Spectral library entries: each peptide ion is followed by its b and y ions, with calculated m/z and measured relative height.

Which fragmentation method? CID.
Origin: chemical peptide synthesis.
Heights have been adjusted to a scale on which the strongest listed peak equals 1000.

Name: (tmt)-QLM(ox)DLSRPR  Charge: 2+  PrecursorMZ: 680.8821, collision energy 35
272.172 149 y2
358.229 74 b1
428.273 32 y3
471.313 64 b2
502.271 43 y8²⁺
515.305 64 y4
545.300 74 b7²⁺
593.826 138 b8²⁺
618.348 298 b3
628.389 1000 y5
733.375 617 b4
743.416 74 y6
846.459 32 b5
890.451 11 y7
933.491 21 b6
1003.535 128 y8
1089.592 117 b7
1186.645 32 b8

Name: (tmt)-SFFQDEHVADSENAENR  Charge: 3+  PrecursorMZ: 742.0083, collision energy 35
289.162 70 y2
317.202 20 b1
418.204 30 y3
464.271 50 b2
489.242 40 y4
503.215 20 y9²⁺
552.749 30 y10²⁺
560.767 830 b7²⁺
603.284 160 y5
610.301 580 b8²⁺
611.339 140 b3
621.279 140 y11²⁺
645.819 320 b9²⁺
685.800 160 y12²⁺
703.333 260 b10²⁺
732.327 70 y6
746.849 10 b11²⁺
811.370 80 b12²⁺
819.359 420 y7
854.425 760 b5
868.392 60 b13²⁺
880.877 20 y15²⁺
903.910 70 b14²⁺
934.386 360 y8
954.411 40 y16²⁺
968.432 160 b15²⁺
983.467 620 b6
1005.423 1000 y9
1025.453 70 b16²⁺
1104.492 330 y10
1120.526 40 b7
1219.594 10 b8
1241.551 20 y11

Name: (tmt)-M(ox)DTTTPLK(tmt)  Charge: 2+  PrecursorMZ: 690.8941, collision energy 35
376.276 260 y1
377.206 120 b1
394.758 30 y5²⁺
489.360 50 y2
492.233 360 b2
586.413 840 y3
593.280 80 b3
694.328 30 b4
788.508 220 y5
795.376 260 b5
889.556 1000 y6
1004.583 300 y7
1005.512 150 b7

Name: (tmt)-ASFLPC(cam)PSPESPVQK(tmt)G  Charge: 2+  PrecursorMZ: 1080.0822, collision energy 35
388.239 120 b2
433.297 40 y2
535.308 430 b3
535.806 100 y8²⁺
561.356 60 y3
627.848 30 y10²⁺
648.392 710 b4
660.424 20 y4
745.445 30 b5
756.390 80 y12²⁺
757.477 170 y5
812.932 30 y13²⁺
844.509 230 y6
886.466 10 y14²⁺
905.475 220 b6
929.982 10 y15²⁺
973.552 30 y7
1002.528 30 b7
1042.566 260 b15²⁺
1070.604 180 y8
1089.560 50 b8
1157.636 30 y9
1254.689 400 y10
1315.655 90 b10
1402.687 70 b11
1414.720 50 y11
1511.773 1000 y12
1598.809 20 b13
1624.857 70 y13
1726.867 20 b14
1771.925 20 y14
1858.957 30 y15

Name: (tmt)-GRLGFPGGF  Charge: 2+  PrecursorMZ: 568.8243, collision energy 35
166.086 28 y1
223.108 70 y2
280.129 70 y3
287.192 28 b1
307.203 85 b4²⁺
377.182 1000 y4
380.737 296 b5²⁺
429.263 253 b6²⁺
443.293 141 b2
457.774 253 b7²⁺
486.285 507 b8²⁺
524.250 141 y5
556.377 42 b3
613.398 85 b4
694.356 14 y7
760.467 408 b5
850.457 14 y8
914.541 42 b7
971.562 56 b8

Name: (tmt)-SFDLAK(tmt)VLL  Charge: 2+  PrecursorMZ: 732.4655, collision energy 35
317.202 50 b1
464.271 50 b2
560.842 500 b6²⁺
579.298 850 b3
610.376 610 b7²⁺
666.918 1000 b8²⁺
692.382 70 b4
701.512 90 y4
763.419 60 b5
772.549 100 y5
885.633 730 y6
1000.660 90 y7
1147.729 60 y8

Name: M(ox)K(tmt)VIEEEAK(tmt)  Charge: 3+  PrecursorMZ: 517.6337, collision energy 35
188.642 20 y1²⁺
224.160 20 y2²⁺
288.681 60 y3²⁺
302.688 50 b3²⁺
353.203 30 y4²⁺
359.230 150 b4²⁺
376.276 940 y1
417.724 60 y5²⁺
423.751 120 b5²⁺
447.313 1000 y2
474.266 220 y6²⁺
488.273 260 b6²⁺
505.301 140 b2
523.800 20 y7²⁺
552.794 130 b7²⁺
576.355 660 y3
588.313 210 b8²⁺
604.369 130 b3
702.429 20 y8²⁺
705.398 480 y4
717.453 130 b4
834.441 190 y5
846.496 50 b5
947.525 30 y6

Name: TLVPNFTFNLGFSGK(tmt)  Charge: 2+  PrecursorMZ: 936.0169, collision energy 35
433.297 20 y2
520.329 50 y3
667.398 30 y4
724.419 130 y5
779.417 1000 y12²⁺
828.951 140 y13²⁺
837.503 30 y6
920.488 10 b8
951.546 40 y7
1098.615 30 y8
1147.615 20 b10
1199.662 40 y9
1557.826 30 y12

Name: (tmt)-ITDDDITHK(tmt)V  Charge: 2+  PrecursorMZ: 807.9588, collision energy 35
343.254 190 b1
444.302 70 b2
475.344 340 y2
559.329 770 b3
570.790 10 b8²⁺
612.403 270 y3
636.835 40 y9²⁺
674.356 750 b4
713.451 270 y4
749.419 820 b9²⁺
789.383 1000 b5
826.535 630 y5
902.467 170 b6
941.562 580 y6
1003.515 140 b7
1056.589 630 y7
1140.573 140 b8
1171.616 110 y8
1272.663 380 y9

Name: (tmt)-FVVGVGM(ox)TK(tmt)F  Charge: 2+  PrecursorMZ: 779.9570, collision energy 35
377.239 400 b1
414.728 24 y5²⁺
464.262 24 y6²⁺
476.307 612 b2
492.773 12 y7²⁺
523.344 188 y2
542.307 118 y8²⁺
575.375 706 b3
624.392 188 y3
632.397 1000 b4
697.418 729 b9²⁺
731.465 670 b5
771.427 47 y4
788.487 106 b6
828.449 365 y5
927.517 82 y6
935.522 59 b7
984.539 612 y7
1036.570 71 b8
1083.607 459 y8
1182.675 259 y9

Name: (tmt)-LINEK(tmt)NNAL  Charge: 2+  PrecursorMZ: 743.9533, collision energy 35
343.254 230 b1
456.338 150 b2
528.845 120 b5²⁺
570.381 120 b3
585.866 270 b6²⁺
642.887 860 b7²⁺
678.406 1000 b8²⁺
699.424 240 b4
788.483 250 y5
917.525 120 y6
1031.568 390 y7
1056.682 20 b5
1144.652 420 y8
1170.725 20 b6

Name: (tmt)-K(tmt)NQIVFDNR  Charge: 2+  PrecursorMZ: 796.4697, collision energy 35
289.162 450 y2
404.189 20 y3
471.810 80 b4²⁺
521.345 90 b5²⁺
551.257 50 y4
587.428 80 b1
594.879 70 b6²⁺
650.326 80 y5
652.392 200 b7²⁺
701.471 60 b2
709.414 150 b8²⁺
763.410 110 y6
829.530 60 b3
891.468 30 y7
942.614 110 b4
1005.511 80 y8
1041.682 110 b5
1188.750 40 b6
1303.777 1000 b7
1417.820 70 b8

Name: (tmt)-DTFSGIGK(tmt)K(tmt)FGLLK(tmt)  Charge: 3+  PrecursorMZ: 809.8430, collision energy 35
301.726 16 y3²⁺
345.197 556 b1
376.276 619 y1
446.245 95 b2
489.360 238 y2
582.399 191 y6²⁺
593.313 111 b3
602.444 143 y3
632.869 191 b8²⁺
659.465 508 y4
680.345 286 b4
737.367 206 b5
761.028 127 y7²⁺
789.539 238 y8²⁺
811.498 32 b9²⁺
846.081 159 y9²⁺
850.451 111 b6
874.592 302 y10²⁺
885.032 317 b10²⁺
907.472 79 b7
913.543 460 b11²⁺
918.108 302 y11²⁺
970.085 572 b12²⁺
991.642 397 y12²⁺
1026.627 619 b13²⁺
1042.166 1000 y13²⁺
1163.792 95 y6
1264.730 79 b8
1578.071 32 y8
1769.057 32 b10
1826.078 32 b11

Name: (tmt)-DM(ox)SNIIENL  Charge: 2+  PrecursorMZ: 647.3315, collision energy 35
246.145 170 y2
345.197 170 b1
375.187 213 y3
488.271 213 y4
492.233 32 b2
579.265 43 b3
601.356 64 y5
693.307 117 b4
715.398 11 y6
806.392 926 b5
919.476 1000 b6
949.466 138 y8
1048.518 542 b7
1162.561 53 b8